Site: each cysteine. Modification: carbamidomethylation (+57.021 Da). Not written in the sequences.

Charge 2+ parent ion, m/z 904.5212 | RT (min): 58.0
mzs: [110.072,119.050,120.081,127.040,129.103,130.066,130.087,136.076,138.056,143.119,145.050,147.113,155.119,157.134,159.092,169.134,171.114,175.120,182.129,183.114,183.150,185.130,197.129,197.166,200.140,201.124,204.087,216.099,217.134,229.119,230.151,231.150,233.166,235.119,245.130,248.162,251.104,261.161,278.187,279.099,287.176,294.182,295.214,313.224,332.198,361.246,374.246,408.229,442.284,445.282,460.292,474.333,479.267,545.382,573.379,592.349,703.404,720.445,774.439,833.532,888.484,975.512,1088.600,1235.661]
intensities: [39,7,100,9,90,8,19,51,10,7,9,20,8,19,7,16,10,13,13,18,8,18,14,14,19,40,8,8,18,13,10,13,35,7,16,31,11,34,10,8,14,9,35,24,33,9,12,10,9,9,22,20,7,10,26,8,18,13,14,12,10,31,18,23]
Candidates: {"KAIFIFLSNAGGDLITK": "99%"}
Modifications: none
Elemental formula: C85H138N20O23
Explained intensity: 69%
Source protein: Torsin-1B (TOR1B, O14657)
Protein positions: 207-223
Taxon: Homo sapiens
Neutral mass: 1807.028 Da
Fragment ions: 120.081 is F immonium, 129.103 is y1-H2O+, 130.087 is y1-NH3+, 147.113 is y1+, 157.134 is int. AI-CO, 182.129 is b2-H2O+, 183.114 is b2-NH3+, 185.130 is int. AI, 200.140 is b2+, 201.124 is int. LS, 229.119 is int. DL, 230.151 is y2-H2O+, 233.166 is int. IF-CO, 248.162 is y2+, 261.161 is int. IF, 295.214 is b3-H2O+, 313.224 is b3+, 332.198 is int. AIF, 361.246 is y3+, 374.246 is int. IFI, 408.229 is int. FIF, 442.284 is b4-H2O+, 445.282 is int. AIFI, 460.292 is b4+, 474.333 is y4+, 545.382 is a5+, 573.379 is b5+, 703.404 is y7+, 720.445 is b6+, 774.439 is y8+, 833.532 is b7+, 888.484 is y9+, 975.512 is y10+, 1088.600 is y11+, 1235.661 is y12+

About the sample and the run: Sample source (organism): Homo sapiens. The peptides result from digestion with trypsin. Frag. method: HCD.